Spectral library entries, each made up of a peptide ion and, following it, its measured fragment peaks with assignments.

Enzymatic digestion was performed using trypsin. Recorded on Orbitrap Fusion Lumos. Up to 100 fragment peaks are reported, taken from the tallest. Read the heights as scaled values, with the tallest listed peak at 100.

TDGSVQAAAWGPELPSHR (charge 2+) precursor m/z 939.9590
[101.071,2.60] "imm. Q"
[107.948,1.88]
[115.737,2.29]
[149.188,2.51]
[158.256,3.61]
[175.118,14.99] "y_1"
[178.213,13.88]
[187.107,4.00] "int. SV"
[187.537,2.99]
[200.103,5.85] "int. QA"
[216.543,3.02]
[217.081,11.02] "b_2"
[226.081,3.54]
[226.119,5.11]
[228.134,6.43] "int. VQ"
[251.252,3.00]
[271.137,4.95] "int. QAA"
[274.104,3.72] "b_3"
[321.389,3.46]
[324.160,3.37]
[325.114,5.84]
[339.168,9.92]
[343.124,24.90] "b_4-H2O"
[361.135,9.11] "b_4"
[388.876,3.45]
[432.209,5.84]
[442.195,9.00] "b_5-H2O"
[479.239,11.22] "y_4-NH3"
[482.333,3.74]
[496.262,47.83] "y_4"
[503.242,3.72]
[570.245,6.60] "b_6-H2O"
[592.321,4.38] "y_5-NH3"
[609.343,25.34] "y_5"
[641.289,6.08] "b_7-H2O"
[659.299,4.75] "b_7"
[713.316,3.90] "b_8-NH3"
[835.442,39.31] "y_7"
[875.432,5.52] "y_8-NH3"
[892.461,100.00] "y_8"
[1078.539,75.10] "y_9"
[1149.582,63.87] "y_10"
[1220.619,56.59] "y_11"
[1222.605,6.45]
[1291.662,53.81] "y_12"
[1403.685,5.40]
[1419.710,24.18] "y_13"
Chance of being right: 0.99